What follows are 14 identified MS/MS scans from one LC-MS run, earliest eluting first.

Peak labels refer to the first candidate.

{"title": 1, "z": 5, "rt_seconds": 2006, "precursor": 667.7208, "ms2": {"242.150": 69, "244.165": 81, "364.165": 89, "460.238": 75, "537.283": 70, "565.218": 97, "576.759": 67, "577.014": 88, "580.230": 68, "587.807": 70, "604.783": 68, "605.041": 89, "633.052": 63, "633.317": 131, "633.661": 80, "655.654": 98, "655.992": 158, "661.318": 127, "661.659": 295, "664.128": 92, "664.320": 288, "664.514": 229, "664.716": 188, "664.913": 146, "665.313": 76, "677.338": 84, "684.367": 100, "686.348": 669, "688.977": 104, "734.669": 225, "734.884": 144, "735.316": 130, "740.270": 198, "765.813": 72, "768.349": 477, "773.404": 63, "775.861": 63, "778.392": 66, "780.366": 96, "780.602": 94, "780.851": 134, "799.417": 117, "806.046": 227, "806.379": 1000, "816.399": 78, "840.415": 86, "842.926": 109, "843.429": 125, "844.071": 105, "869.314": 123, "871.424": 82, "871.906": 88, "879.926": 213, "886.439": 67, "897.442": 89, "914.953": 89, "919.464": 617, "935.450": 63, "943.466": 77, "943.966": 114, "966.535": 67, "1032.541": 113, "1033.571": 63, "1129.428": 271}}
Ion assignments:
- 364.165: y3 +C[Carbamidomethyl]GK
- 740.270: y6 +C[Carbamidomethyl]SE
- 869.314: y7 +E
- 1129.428: y9 +PY
- 565.218: y9++
- 765.813: y13++
- 688.977: y17+++
- 734.669: y18+++ +H
- 768.349: y19+++ +T
- 806.046: y20+++ +I
- 677.338: b6
- 806.379: b7 +E
- 919.464: b8 +L
- 460.238: b8++
- 1032.541: b9 +I
- 664.320: prec-NH3^5
Likeliest peptide: AFRQSSELITHQRIHSGEKPYEC[Carbamidomethyl]SEC[Carbamidomethyl]GK (probable)
Matched intensity: 42%
Cleavages seen: 11 of 27
From protein: Zinc finger protein 397 (ZNF397, Q8NF99)
Residues: 433-460
Observed mass: 3333.568 Da

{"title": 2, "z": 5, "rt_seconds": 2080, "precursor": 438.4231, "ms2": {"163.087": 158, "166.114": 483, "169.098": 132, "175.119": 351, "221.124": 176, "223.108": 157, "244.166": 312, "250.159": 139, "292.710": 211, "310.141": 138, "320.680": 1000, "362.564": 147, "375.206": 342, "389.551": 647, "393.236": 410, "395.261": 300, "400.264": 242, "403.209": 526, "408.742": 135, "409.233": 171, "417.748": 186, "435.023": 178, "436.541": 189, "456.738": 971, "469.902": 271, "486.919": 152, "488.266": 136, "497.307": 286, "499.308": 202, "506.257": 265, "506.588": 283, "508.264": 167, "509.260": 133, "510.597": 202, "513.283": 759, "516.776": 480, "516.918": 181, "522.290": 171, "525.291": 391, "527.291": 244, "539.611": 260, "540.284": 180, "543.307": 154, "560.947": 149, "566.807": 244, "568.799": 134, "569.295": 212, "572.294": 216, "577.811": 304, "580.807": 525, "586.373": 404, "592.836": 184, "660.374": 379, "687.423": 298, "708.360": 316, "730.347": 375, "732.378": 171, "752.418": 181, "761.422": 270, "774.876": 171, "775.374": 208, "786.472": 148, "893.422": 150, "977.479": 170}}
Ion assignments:
- 175.119: y1 +R
- 166.114: y2++ +R
- 543.307: y4 +PD
- 320.680: y5++ +P
- 389.551: y9+++
- 486.919: y11+++ +YE
- 510.597: y12+++ +A
- 539.611: y13+++ +S
- 221.124: b3++ +HRF
- 730.347: b6 +MSA
- 893.422: b7 +Y
- 774.876: b12++
- 516.918: b12+++
- 525.291: y4-H2O
- 435.023: prec-NH3^5
- 310.141: internal PPD
- 527.291: internal EQRI
- 775.374: b12++ isotope
Likeliest peptide: HRFMSAYEQRIEPPDRR (secure)
Matched intensity: 31%
Cleavages seen: 10 of 16
From protein: Splicing factor 3A subunit 2 (SF3A2, Q15428)
Residues: 149-165
Observed mass: 2187.079 Da

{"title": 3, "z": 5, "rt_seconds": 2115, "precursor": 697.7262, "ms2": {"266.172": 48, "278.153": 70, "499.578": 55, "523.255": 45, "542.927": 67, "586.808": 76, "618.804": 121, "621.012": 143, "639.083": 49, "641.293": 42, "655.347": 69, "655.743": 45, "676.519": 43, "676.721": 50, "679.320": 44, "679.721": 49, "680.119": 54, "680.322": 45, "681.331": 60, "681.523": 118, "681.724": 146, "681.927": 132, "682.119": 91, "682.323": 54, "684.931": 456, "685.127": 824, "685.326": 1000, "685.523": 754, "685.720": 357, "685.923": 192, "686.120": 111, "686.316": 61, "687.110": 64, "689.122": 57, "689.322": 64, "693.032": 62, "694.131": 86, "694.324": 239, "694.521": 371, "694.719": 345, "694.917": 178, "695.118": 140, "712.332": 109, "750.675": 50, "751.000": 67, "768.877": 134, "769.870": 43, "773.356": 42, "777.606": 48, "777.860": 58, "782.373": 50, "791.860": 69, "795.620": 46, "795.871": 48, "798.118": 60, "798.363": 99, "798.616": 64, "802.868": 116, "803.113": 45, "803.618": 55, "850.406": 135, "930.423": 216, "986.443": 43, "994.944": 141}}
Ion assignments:
- 278.153: y2 +MK
- 523.255: y5 +SGT
- 712.332: y12++
- 768.877: y13++ +I
- 850.406: y14++ +Y
- 930.423: y15++ +C[Carbamidomethyl]
- 994.944: y16++ +E
- 618.804: b10++
- 499.578: b12+++ +PY
- 681.331: b5-NH3
- 266.172: a2
- 694.324: prec-NH3^5
- 694.521: prec-NH3^5 isotope
- 694.719: prec-NH3^5 2nd isotope
- 694.917: prec-NH3^5 3rd isotope
Likeliest peptide: RHM[Oxidation]RTHSGEKPYEC[Carbamidomethyl]YIC[Carbamidomethyl]HARFTQSGTMK (probable)
Matched intensity: 26%
Cleavages seen: 8 of 27
From protein: Transcriptional repressor CTCF (CTCF, P49711)
Residues: 396-423
Observed mass: 3483.595 Da

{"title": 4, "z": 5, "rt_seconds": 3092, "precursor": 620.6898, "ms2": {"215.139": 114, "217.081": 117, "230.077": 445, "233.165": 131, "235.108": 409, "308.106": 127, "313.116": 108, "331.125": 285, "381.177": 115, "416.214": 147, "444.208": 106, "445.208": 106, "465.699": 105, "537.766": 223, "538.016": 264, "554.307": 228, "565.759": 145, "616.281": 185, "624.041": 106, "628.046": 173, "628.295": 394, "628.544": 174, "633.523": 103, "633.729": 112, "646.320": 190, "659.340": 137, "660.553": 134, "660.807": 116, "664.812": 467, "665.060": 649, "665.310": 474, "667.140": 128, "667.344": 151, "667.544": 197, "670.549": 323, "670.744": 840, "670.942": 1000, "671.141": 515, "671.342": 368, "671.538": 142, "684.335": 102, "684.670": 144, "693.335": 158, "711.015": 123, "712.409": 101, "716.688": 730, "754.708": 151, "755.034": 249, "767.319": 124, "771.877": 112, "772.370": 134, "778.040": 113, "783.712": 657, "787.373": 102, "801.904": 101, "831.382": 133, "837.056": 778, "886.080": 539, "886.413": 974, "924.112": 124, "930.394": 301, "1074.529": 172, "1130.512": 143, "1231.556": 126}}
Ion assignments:
- 930.394: y7
- 465.699: y7++
- 1130.512: y9 +SI
- 565.759: y9++
- 1231.556: y10 +T
- 616.281: y10++
- 771.877: y13++ +PTL
- 646.320: y16+++ +HRT
- 684.335: y17+++ +N
- 1074.529: y18++ +P
- 716.688: y18+++
- 754.708: y19+++ +N
- 783.712: y20+++ +S
- 837.056: y21+++ +C[Carbamidomethyl]
- 886.080: y22+++ +F
- 217.081: b2 +TN[Deamidated]
- 331.125: b3 +N
- 444.208: b4 +I
- 313.116: b3-H2O
- 416.214: a4
- 684.670: y17+++ isotope
- 886.413: y22+++ isotope
Likeliest peptide: TN[Deamidated]NIFC[Carbamidomethyl]SNPNHRTPTLTSIYC[Carbamidomethyl]RGC[Carbamidomethyl]SK (probable); alternatively TNN[Deamidated]IFC[Carbamidomethyl]SNPNHRTPTLTSIYC[Carbamidomethyl]RGC[Carbamidomethyl]SK (outside chance)
Matched intensity: 38%
Cleavages seen: 13 of 25
From protein: Protein PML (PML, P29590)
Residues: 184-209
Observed mass: 3098.413 Da

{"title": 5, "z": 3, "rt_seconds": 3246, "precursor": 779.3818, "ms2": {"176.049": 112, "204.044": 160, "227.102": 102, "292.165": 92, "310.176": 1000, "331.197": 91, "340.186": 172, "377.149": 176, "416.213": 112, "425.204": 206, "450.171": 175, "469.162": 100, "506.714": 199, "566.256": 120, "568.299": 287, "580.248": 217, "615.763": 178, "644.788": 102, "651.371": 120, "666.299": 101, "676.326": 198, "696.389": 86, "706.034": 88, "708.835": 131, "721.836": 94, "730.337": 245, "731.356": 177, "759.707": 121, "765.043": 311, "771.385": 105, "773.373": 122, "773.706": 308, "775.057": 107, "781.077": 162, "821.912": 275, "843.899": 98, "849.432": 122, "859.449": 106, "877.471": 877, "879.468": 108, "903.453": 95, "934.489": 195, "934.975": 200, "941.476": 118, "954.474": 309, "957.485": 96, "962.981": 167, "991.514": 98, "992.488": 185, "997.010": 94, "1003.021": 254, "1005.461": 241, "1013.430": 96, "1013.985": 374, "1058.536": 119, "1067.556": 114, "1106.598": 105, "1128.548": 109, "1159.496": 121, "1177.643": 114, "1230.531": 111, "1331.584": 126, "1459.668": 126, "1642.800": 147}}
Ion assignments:
- 310.176: y2 +YK
- 425.204: y3 +D
- 651.371: y5 +LL
- 877.471: y7 +PE
- 1177.643: y10 +ATK
- 934.489: y15++
- 1003.021: y16++ +H
- 204.044: b1 +[Carbamyl]-C[Carbamidomethyl]
- 469.162: b3 +QH
- 450.171: b6++ +C[Carbamidomethyl]NR
- 506.714: b7++ +L
- 1159.496: b8 +F
- 580.248: b8++
- 1230.531: b9 +A
- 615.763: b9++
- 1331.584: b10 +T
- 1459.668: b11 +K
- 730.337: b11++
- 1013.985: b16++
- 292.165: y2-H2O
- 859.449: y7-H2O
- 1058.536: y17-NH3++
- 176.049: a1
- 773.373: prec-H2O+++
- 773.706: prec-NH3+++
- 227.102: internal PE
- 340.186: internal PEL
- 568.299: internal PELLD
Likeliest peptide: [Carbamyl]-C[Carbamidomethyl]QHC[Carbamidomethyl]NRLFATKPELLDYK (secure)
Matched intensity: 56%
Cleavages seen: 12 of 17
From protein: Zinc finger MYM-type protein 4 (ZMYM4, Q5VZL5)
Residues: 687-704
Observed mass: 2335.124 Da

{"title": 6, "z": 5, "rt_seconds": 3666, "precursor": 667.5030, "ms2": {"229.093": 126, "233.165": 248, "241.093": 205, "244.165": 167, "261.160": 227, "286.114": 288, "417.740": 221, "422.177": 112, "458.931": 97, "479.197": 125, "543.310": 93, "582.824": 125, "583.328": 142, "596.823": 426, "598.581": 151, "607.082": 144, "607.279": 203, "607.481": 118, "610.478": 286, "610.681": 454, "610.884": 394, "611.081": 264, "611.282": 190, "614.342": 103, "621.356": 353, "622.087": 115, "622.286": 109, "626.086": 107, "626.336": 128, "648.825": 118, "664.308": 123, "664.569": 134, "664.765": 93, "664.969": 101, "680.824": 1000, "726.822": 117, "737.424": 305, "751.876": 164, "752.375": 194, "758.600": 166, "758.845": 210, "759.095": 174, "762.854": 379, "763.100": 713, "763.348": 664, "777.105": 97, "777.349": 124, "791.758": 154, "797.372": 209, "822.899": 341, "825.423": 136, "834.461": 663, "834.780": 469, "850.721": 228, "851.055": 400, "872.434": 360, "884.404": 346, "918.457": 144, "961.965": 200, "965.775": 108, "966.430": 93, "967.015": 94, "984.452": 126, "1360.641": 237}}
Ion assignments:
- 543.310: y4
- 614.342: y5 +A
- 751.876: y12++
- 825.423: y13++ +F
- 918.457: y14++ +W
- 961.965: y15++ +S
- 797.372: y19+++
- 850.721: y20+++ +C[Carbamidomethyl]
- 884.404: y21+++ +T
- 984.452: y24+++ +GGW
- 229.093: b4
- 286.114: b5 +G
- 422.177: b7-H2O
- 479.197: b8-H2O
- 752.375: y12++ isotope
- 851.055: y20+++ isotope
Likeliest peptide: GGGGGPGGWTC[Carbamidomethyl]GLC[Carbamidomethyl]HSWFPERDEYVAHMKK (probable)
Matched intensity: 20%
Cleavages seen: 12 of 29
From protein: Zinc finger protein 687 (ZNF687, Q8N1G0)
Residues: 955-984
Observed mass: 3332.479 Da

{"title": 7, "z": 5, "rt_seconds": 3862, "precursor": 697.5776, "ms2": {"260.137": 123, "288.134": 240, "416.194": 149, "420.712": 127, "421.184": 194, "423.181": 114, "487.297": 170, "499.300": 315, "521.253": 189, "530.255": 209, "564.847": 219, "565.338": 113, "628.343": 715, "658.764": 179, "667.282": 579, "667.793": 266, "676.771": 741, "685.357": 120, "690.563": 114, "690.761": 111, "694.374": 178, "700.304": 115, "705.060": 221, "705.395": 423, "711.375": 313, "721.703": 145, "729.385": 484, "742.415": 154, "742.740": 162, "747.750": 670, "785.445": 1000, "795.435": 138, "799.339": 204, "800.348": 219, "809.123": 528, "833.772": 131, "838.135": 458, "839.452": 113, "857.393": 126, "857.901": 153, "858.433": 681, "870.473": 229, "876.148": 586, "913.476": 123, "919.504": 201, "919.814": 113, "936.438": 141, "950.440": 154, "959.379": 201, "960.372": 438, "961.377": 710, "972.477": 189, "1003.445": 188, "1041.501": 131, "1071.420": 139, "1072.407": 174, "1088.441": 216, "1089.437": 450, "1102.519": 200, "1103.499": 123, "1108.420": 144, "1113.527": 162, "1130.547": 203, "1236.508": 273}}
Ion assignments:
- 564.847: y10++
- 705.060: y18+++
- 747.750: y19+++ +Q
- 785.445: y20+++ +L
- 809.123: y21+++ +A
- 838.135: y22+++ +S
- 876.148: y23+++ +N
- 499.300: b4
- 628.343: b5 +E
- 729.385: b6 +T
- 858.433: b7 +E
- 972.477: b8 +N
- 530.255: b9++ +S
- 1130.547: b10 +A
- 711.375: b6-H2O
- 420.712: b7-H2O++
- 1041.501: b9-H2O
- 521.253: b9-H2O++
- 1113.527: b10-NH3
- 705.395: y18+++ isotope
Likeliest peptide: [Carbamyl]-VRSLETENSALQLQVTEREEVRGRELTGLK (probable)
Matched intensity: 46%
Cleavages seen: 10 of 29
From protein: Lamin-B1 (LMNB1, P20700)
Residues: 50-79
Observed mass: 3482.852 Da

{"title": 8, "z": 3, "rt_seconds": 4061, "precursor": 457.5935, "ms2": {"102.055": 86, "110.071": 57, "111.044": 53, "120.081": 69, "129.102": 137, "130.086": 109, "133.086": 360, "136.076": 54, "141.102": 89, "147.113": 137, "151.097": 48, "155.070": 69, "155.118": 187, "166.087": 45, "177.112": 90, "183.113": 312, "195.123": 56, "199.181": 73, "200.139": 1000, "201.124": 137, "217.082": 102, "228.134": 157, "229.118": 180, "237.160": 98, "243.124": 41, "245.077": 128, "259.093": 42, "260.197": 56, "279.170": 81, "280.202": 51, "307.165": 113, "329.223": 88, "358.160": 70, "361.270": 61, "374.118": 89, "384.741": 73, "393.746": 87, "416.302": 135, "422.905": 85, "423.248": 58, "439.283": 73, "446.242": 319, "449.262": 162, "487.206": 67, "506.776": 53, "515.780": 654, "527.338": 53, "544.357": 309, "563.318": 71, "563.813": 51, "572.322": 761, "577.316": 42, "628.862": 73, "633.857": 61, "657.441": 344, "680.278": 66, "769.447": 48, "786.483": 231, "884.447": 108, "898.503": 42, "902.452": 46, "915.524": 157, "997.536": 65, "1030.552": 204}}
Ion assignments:
- 147.113: y1 +K
- 260.197: y2 +L
- 416.302: y3 +R
- 544.357: y4 +Q
- 657.441: y5 +L
- 329.223: y5++
- 786.483: y6 +E
- 393.746: y6++
- 915.524: y7 +E
- 1030.552: y8 +D
- 515.780: y8++
- 572.322: y9++ +L
- 628.862: y10++ +L
- 228.134: b2 +NL
- 129.102: y1-H2O
- 130.086: y1-NH3
- 384.741: y6-H2O++
- 898.503: y7-NH3
- 449.262: y7-H2O++
- 506.776: y8-H2O++
- 563.318: y9-H2O++
- 563.813: y9-NH3++
- 200.139: a2
- 201.124: internal LD-CO
- 217.082: internal DE-CO
- 229.118: internal LD
- 245.077: internal DE
- 259.093: internal EE
- 358.160: internal LDE
- 374.118: internal DEE
- 487.206: internal LDEE
- 102.055: Imm-E
Likeliest peptide: NLLDEELQRLK (secure)
Matched intensity: 66%
Cleavages seen: 10 of 10
From protein: Plectin (PLEC, Q15149)
Residues: 2340-2350
Observed mass: 1369.759 Da

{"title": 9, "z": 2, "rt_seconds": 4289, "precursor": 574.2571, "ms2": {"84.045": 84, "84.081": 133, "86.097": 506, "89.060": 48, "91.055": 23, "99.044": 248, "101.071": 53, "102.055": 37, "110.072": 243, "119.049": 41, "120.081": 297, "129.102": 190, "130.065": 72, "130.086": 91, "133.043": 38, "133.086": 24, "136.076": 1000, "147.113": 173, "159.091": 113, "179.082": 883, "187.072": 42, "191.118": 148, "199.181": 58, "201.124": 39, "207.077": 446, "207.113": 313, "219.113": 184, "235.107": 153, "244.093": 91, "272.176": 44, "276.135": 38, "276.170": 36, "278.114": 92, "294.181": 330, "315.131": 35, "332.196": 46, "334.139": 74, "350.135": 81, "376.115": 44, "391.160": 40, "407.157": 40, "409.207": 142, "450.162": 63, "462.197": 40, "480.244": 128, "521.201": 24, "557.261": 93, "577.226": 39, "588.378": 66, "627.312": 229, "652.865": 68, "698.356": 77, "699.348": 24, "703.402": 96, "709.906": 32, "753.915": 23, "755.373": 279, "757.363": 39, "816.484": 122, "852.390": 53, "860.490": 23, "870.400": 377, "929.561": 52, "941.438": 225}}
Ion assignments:
- 147.113: y1 +K
- 294.181: y2 +F
- 409.207: y3 +D
- 480.244: y4 +A
- 627.312: y5 +F
- 698.356: y6 +A
- 755.373: y7 +G
- 870.400: y8 +D
- 941.438: y9 +A
- 207.077: b1 +[Carbamyl]-Y
- 278.114: b2 +A
- 450.162: b4 +DG
- 521.201: b5 +A
- 129.102: y1-H2O
- 130.086: y1-NH3
- 276.170: y2-H2O
- 852.390: y8-H2O
- 179.082: a1
- 187.072: internal AD
- 191.118: internal AF-CO
- 219.113: internal AF
- 244.093: internal ADG
- 276.135: internal GAF
- 315.131: internal ADGA
- 334.139: internal FAD
- 391.160: internal DGAF
- 84.081: Imm-K-NH3
- 120.081: Imm-F
- 136.076: Imm-Y
Likeliest peptide: [Carbamyl]-YADGAFADFK (secure)
Matched intensity: 66%
Cleavages seen: 9 of 9
From protein: Zinc finger protein 462 (ZNF462, Q96JM2)
Residues: 1937-1946
Observed mass: 1146.500 Da

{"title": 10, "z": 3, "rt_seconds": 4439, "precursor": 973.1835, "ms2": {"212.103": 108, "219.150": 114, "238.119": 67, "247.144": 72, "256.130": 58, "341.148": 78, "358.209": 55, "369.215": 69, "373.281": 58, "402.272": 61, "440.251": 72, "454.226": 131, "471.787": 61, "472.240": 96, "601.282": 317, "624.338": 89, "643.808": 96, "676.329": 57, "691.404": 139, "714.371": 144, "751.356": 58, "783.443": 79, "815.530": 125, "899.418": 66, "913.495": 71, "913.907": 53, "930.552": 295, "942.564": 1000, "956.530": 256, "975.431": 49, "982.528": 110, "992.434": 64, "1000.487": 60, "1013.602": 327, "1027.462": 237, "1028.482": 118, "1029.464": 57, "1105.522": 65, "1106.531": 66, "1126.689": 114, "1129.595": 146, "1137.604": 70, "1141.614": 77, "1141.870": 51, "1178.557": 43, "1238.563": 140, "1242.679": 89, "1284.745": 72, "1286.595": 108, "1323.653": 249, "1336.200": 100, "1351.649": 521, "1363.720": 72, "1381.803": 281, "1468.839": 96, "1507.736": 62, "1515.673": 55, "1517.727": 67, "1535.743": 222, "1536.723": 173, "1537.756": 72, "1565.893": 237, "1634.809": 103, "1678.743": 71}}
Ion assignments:
- 402.272: y4
- 942.564: y9
- 471.787: y9++
- 1013.602: y10 +A
- 1126.689: y11 +L
- 1284.745: y13 +GT
- 1381.803: y14 +P
- 691.404: y14++
- 1468.839: y15 +S
- 1565.893: y16 +P
- 783.443: y16++
- 247.144: b2 +VF
- 899.418: b7
- 1027.462: b8 +Q
- 1238.563: b10 +PN
- 1351.649: b11 +L
- 676.329: b11++
- 1535.743: b13 +PS
- 1336.200: b25++
- 1517.727: b13-H2O
- 219.150: a2
- 1323.653: a11
- 1507.736: a13
- 212.103: internal PN
- 238.119: internal PGT-H2O
- 256.130: internal PGT
- 369.215: internal PGTL
- 440.251: internal PGTLA
Likeliest peptide: VFSYMDRQPNLPSPGTLAPTTLQGVVK picked at isotope +1 (probable)
Matched intensity: 57%
Cleavages seen: 13 of 26
From protein: Antigen peptide transporter 2 (TAP2, Q03519)
Residues: 443-469
Observed mass: 2916.529 Da (M+1 peak)

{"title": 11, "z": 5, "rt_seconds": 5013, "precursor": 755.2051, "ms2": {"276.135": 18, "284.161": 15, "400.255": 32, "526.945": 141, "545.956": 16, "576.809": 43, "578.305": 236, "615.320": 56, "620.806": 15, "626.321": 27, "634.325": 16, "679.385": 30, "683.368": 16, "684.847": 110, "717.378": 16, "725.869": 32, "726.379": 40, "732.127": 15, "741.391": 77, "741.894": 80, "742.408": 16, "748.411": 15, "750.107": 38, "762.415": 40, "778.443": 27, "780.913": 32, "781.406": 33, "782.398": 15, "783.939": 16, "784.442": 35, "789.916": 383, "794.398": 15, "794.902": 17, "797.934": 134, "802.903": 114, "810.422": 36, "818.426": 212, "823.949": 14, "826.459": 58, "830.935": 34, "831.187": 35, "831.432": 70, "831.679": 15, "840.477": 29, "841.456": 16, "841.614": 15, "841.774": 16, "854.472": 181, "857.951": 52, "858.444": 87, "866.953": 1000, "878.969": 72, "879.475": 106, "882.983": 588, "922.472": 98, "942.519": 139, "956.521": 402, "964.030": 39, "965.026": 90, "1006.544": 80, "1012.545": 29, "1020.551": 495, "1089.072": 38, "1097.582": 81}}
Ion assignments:
- 679.385: y5
- 576.809: y9++
- 634.325: y10++ +D
- 684.847: y11++ +T
- 741.391: y12++ +I
- 789.916: y13++ +P
- 526.945: y13+++
- 818.426: y14++ +G
- 545.956: y14+++
- 866.953: y15++ +P
- 578.305: y15+++
- 284.161: b3 +[Acetyl]-AGL
- 762.415: b13++
- 797.934: b14++ +A
- 854.472: b15++ +L
- 882.983: b16++ +G
- 956.521: b17++ +F
- 1020.551: b18++ +Q
- 1097.582: b20++ +PG
- 780.913: y13-H2O++
- 781.406: y13-NH3++
- 857.951: y15-H2O++
- 858.444: y15-NH3++
- 922.472: y16-NH3++
- 1089.072: b20-NH3++
- 276.135: internal FQ
- 741.894: y12++ isotope
Likeliest peptide: [Acetyl]-AGLSDLELRRELQALGFQPGPITDTTRDVYRNK (probable)
Matched intensity: 76%
Cleavages seen: 14 of 32
From protein: LEM domain-containing protein 2 (LEMD2, Q8NC56)
Residues: 2-34
Observed mass: 3770.989 Da

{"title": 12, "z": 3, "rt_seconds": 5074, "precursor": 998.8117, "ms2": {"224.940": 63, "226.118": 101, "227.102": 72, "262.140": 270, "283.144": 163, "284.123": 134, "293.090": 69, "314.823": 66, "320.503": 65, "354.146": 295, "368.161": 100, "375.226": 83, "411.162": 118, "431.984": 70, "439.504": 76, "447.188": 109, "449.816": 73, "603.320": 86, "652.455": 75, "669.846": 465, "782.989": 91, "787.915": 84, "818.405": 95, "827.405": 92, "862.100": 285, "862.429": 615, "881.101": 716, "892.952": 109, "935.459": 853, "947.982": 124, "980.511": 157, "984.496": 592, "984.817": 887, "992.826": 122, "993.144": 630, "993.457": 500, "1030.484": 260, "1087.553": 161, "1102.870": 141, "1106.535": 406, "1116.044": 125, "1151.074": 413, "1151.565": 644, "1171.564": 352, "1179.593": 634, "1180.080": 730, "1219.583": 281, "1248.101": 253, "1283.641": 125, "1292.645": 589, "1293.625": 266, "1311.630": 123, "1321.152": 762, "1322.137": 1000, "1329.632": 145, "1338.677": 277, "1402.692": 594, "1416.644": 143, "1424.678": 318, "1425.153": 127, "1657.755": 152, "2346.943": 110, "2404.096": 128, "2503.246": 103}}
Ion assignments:
- 262.140: y2 +DK
- 375.226: y3 +L
- 1338.677: y12
- 669.846: y12++
- 1151.074: y21++
- 1179.593: y22++ +G
- 1292.645: y24++ +PE
- 862.100: y24+++
- 1321.152: y25++ +G
- 881.101: y25+++
- 1402.692: y26++ +Y
- 935.459: y26+++
- 354.146: b2 +[Carbamyl]-FY
- 411.162: b3 +G
- 1106.535: b21++
- 1424.678: b26++
- 1283.641: y24-H2O++
- 992.826: prec-H2O+++
- 993.144: prec-NH3+++
- 284.123: internal GPE
- 447.188: internal YGPE
- 862.429: y24+++ isotope
Likeliest peptide: [Carbamyl]-FYGPEGPYGVFAGRDASRGLATFC[Carbamidomethyl]LDK (probable)
Matched intensity: 49%
Cleavages seen: 10 of 26
From protein: Membrane-associated progesterone receptor component 1 (PGRMC1, O00264)
Residues: 106-132
Observed mass: 2993.413 Da

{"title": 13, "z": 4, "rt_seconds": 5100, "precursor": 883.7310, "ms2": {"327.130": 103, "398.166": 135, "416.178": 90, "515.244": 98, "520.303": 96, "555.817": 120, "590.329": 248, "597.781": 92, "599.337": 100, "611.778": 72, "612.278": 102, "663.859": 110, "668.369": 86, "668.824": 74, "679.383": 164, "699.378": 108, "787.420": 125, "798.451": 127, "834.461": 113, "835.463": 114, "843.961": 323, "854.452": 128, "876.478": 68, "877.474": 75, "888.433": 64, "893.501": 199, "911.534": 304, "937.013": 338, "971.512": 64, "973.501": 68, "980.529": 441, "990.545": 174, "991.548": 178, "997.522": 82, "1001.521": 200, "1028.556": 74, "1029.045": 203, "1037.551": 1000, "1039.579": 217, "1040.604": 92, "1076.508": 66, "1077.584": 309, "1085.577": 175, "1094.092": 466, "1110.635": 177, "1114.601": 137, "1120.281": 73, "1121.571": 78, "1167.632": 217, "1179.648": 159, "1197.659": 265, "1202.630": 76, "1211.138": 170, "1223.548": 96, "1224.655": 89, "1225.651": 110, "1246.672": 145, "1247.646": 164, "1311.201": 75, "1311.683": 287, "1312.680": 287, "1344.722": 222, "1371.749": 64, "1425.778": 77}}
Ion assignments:
- 679.383: y11++
- 787.420: y13++ +TD
- 843.961: y14++ +L
- 893.501: y15++ +V
- 937.013: y16++ +S
- 980.529: y17++ +S
- 1037.551: y18++ +N
- 1094.092: y19++ +L
- 1167.632: y20++ +F
- 1211.138: y21++ +S
- 1246.672: y22++ +A
- 1120.281: y29+++
- 699.378: b6
- 798.451: b7 +V
- 911.534: b8 +L
- 1039.579: b9 +Q
- 520.303: b9++
- 1110.635: b10 +A
- 555.817: b10++
- 1197.659: b11 +S
- 599.337: b11++
- 1344.722: b12 +F
- 835.463: y14-NH3++
- 971.512: y17-H2O++
- 1028.556: y18-H2O++
- 1029.045: y18-NH3++
- 1085.577: y19-NH3++
- 1202.630: y21-NH3++
- 1179.648: b11-H2O
- 590.329: b11-H2O++
- 663.859: b12-H2O++
Likeliest peptide: TAEQLRVLQASFLNSSVLTDEELNRLRAQTK picked at isotope +1 (probable)
Matched intensity: 63%
Cleavages seen: 15 of 30
From protein: Zinc fingers and homeoboxes protein 1 (ZHX1, Q9UKY1)
Residues: 576-606
Observed mass: 3530.895 Da (M+1 peak)

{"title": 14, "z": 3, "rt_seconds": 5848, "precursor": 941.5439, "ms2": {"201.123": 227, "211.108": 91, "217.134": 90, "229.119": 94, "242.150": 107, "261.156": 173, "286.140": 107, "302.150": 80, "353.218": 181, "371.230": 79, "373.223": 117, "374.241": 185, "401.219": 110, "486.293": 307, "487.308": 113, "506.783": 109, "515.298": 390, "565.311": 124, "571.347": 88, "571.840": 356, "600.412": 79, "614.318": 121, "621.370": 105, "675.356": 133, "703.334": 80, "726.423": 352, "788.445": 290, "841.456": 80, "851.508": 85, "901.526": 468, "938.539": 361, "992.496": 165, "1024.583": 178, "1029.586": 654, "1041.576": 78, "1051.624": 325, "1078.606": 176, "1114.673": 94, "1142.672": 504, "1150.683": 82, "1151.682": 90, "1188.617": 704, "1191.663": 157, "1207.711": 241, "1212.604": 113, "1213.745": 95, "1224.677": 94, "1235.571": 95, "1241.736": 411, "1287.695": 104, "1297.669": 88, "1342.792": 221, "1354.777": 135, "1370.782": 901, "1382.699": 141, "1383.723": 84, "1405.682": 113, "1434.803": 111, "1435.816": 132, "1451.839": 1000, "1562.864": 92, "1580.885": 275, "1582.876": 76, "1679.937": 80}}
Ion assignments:
- 261.156: y2 +NK
- 374.241: y3 +L
- 600.412: y5 +LI
- 851.508: y7 +NH
- 938.539: y8 +S
- 1051.624: y9 +I
- 1150.683: y10 +V
- 1207.711: y11 +G
- 1354.777: y12 +F
- 1451.839: y13 +P
- 726.423: y13++
- 1580.885: y14 +E
- 1679.937: y15 +V
- 675.356: b5
- 788.445: b6 +L
- 901.526: b7 +L
- 1029.586: b8 +Q
- 515.298: b8++
- 1142.672: b9 +L
- 571.840: b9++
- 1241.736: b10 +V
- 621.370: b10++
- 1370.782: b11 +E
- 1224.677: b21++
- 1434.803: y13-NH3
- 1562.864: y14-H2O
- 211.108: b2-NH3
- 506.783: b8-NH3++
- 1114.673: a9
- 1213.745: a10
- 1342.792: a11
- 201.123: internal IS
- 229.119: internal VE
- 242.150: internal QL
- 302.150: internal PFG
- 401.219: internal PFGV
- 1151.682: y10 isotope
- 1435.816: y13-NH3 isotope
Likeliest peptide: NLRYQLLQLVEPFGVISNHLILNK picked at isotope +1 (probable)
Matched intensity: 71%
Cleavages seen: 16 of 23
From protein: Matrin-3 (MATR3, P43243)
Residues: 410-433
Observed mass: 2821.610 Da (M+1 peak)

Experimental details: Sample organism: Homo sapiens. Sample details: strain: U2OS; treatment: untreated; time: 0 h; extract: His10-SUMO-2 conjugate purification (denaturing). The protease used was trypsin. The fragments were produced by HCD.